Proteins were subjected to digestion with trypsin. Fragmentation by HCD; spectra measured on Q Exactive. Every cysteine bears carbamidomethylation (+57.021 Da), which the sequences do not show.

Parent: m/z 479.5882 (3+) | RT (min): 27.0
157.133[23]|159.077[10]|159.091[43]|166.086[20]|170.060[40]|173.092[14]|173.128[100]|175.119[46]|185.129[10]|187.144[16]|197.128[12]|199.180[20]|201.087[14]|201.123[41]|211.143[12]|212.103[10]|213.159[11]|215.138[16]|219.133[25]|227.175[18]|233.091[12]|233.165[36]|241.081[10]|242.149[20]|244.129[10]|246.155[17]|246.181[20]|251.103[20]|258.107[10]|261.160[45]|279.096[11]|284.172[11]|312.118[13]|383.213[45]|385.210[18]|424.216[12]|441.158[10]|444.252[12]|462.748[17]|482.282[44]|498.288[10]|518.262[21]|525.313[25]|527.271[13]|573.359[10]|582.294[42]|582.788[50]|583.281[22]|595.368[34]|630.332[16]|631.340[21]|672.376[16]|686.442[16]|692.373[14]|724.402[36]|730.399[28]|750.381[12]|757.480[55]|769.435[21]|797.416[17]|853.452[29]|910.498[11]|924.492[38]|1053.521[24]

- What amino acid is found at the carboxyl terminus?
  R, that is, arginine.

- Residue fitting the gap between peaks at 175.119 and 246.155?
  Delta = 71.036; match: alanine (A) (residue mass 71.037).

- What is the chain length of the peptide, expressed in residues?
  The peptide is 13 residues long.

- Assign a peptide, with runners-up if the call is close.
  1. AALQEAEELVHAR, 99%

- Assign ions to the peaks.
  175.119  y1 +R
246.155  y2 +A
383.213  y3 +H
482.282  y4 +V
595.368  y5 +L
724.402  y6 +E
853.452  y7 +E
924.492  y8 +A
462.748  y8++
1053.521  y9 +E
527.271  y9++
518.262  y9-H2O++
582.294  y10-H2O++
582.788  y10-NH3++

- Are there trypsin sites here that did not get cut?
  No missed sites.

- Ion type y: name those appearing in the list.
  y1, y2, y3, y4, y5, y6, y7, y8 and y9.

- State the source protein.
  Uncharacterized protein LOC104246514 (LOC104246514, A0A1U7Y932, Nicotiana sylvestris), residues 122 to 134 (shared; other genes: 1).